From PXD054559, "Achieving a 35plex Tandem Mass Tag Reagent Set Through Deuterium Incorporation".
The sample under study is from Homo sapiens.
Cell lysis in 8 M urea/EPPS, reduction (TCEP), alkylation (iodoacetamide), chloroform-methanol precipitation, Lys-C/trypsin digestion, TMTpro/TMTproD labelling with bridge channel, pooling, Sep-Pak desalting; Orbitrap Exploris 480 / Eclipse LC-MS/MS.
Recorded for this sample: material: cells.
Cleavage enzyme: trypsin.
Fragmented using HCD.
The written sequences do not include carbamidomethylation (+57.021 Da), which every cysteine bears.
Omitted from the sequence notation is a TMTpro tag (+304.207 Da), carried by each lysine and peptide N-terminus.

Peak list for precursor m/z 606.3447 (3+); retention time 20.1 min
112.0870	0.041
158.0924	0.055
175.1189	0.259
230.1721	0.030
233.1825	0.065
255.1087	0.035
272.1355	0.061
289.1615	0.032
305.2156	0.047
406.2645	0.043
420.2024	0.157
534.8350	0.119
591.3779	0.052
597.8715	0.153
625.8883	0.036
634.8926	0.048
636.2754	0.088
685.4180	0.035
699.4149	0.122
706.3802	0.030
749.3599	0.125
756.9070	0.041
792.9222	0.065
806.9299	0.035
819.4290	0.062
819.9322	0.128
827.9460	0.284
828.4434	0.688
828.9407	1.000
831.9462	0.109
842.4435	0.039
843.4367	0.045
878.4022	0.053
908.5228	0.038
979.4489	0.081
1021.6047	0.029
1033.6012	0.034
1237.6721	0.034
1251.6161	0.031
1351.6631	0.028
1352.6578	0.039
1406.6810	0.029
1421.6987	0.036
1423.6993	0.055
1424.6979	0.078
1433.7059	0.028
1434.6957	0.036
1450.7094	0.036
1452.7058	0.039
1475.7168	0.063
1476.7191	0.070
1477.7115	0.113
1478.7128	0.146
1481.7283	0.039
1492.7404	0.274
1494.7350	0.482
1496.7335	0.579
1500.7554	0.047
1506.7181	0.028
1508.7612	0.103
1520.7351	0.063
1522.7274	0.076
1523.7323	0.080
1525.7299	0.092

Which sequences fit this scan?
1. TKTEISEMNR - high

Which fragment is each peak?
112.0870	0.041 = Imm-R-NH3
158.0924	0.055 = y1-NH3
175.1189	0.259 = y1
230.1721	0.030 = ?
233.1825	0.065 = ?
255.1087	0.035 = ?
272.1355	0.061 = y2-NH3
289.1615	0.032 = y2
305.2156	0.047 = whole tag
406.2645	0.043 = b1
420.2024	0.157 = y3
534.8350	0.119 = b4++
591.3779	0.052 = b5++
597.8715	0.153 = ?
625.8883	0.036 = b6-H2O++
634.8926	0.048 = b6++
636.2754	0.088 = y5
685.4180	0.035 = ?
699.4149	0.122 = b7++
706.3802	0.030 = y9++
749.3599	0.125 = y6
756.9070	0.041 = ?
792.9222	0.065 = ?
806.9299	0.035 = ?
819.4290	0.062 = ?
819.9322	0.128 = ?
827.9460	0.284 = ?
828.4434	0.688 = ?
828.9407	1.000 = ?
831.9462	0.109 = ?
842.4435	0.039 = ?
843.4367	0.045 = ?
878.4022	0.053 = y7
908.5228	0.038 = ?
979.4489	0.081 = y8
1021.6047	0.029 = ?
1033.6012	0.034 = ?
1237.6721	0.034 = ?
1251.6161	0.031 = ?
1351.6631	0.028 = ?
1352.6578	0.039 = ?
1406.6810	0.029 = ?
1421.6987	0.036 = ?
1423.6993	0.055 = ?
1424.6979	0.078 = ?
1433.7059	0.028 = ?
1434.6957	0.036 = ?
1450.7094	0.036 = ?
1452.7058	0.039 = ?
1475.7168	0.063 = ?
1476.7191	0.070 = ?
1477.7115	0.113 = ?
1478.7128	0.146 = ?
1481.7283	0.039 = ?
1492.7404	0.274 = ?
1494.7350	0.482 = ?
1496.7335	0.579 = ?
1500.7554	0.047 = ?
1506.7181	0.028 = ?
1508.7612	0.103 = ?
1520.7351	0.063 = ?
1522.7274	0.076 = ?
1523.7323	0.080 = ?
1525.7299	0.092 = ?

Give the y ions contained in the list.
y1, y2, y3, y5, y6, y7, y8 and y9.